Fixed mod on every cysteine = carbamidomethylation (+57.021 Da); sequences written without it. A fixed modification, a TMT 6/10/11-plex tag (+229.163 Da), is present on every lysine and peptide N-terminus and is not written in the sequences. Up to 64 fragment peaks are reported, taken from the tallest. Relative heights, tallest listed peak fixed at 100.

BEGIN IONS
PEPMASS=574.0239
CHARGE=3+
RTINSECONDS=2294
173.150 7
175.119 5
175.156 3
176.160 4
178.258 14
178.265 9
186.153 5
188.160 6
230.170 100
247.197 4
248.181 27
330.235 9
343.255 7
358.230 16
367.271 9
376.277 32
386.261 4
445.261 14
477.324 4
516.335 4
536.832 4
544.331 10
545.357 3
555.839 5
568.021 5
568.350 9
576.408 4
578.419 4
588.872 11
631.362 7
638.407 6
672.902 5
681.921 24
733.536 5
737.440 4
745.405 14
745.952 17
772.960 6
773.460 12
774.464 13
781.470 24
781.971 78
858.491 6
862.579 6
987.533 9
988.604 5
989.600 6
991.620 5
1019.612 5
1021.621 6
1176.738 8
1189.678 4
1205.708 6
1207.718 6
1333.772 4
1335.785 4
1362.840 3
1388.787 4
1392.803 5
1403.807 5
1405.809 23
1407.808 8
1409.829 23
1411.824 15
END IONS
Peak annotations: 230.170 (cleaved tag) | 376.277 (y1) | 681.921 (y8^2) | 358.230 (b1) | 445.261 (b2) | 745.405 (b5) | 588.872 (y6^2) | 544.331 (b3) | 330.235 (a1) | 568.350 (p-NH3^3) | 367.271 (y2^2) | 987.533 (b7) | 1176.738 (y6) | 631.362 (b4) | 858.491 (b6) | 862.579 (y3) | 638.407 (y7^2) | 733.536 (y2) | 672.902 (b8^2) | 568.021 (p-H2O^3) | 516.335 (a3) | 545.357 (y5^2) | 1362.840 (y8)
Rank 1: QSVSNLEKK
Estimated confidence: 0.99
PTMs: only the fixed ones
Elemental formula: C67[13C]12H137N16[15N]3O22
Monoisotopic mass: 1719.0499 Da
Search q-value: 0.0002
Neutral mass: 1719.050 Da
Residues the ladder does not order: none

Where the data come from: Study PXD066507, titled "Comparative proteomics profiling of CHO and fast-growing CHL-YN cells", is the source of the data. Organism: Cricetulus griseus. The peptides come from proteins digested with trypsin. Instrument = Orbitrap Fusion Lumos; fragmentation = HCD.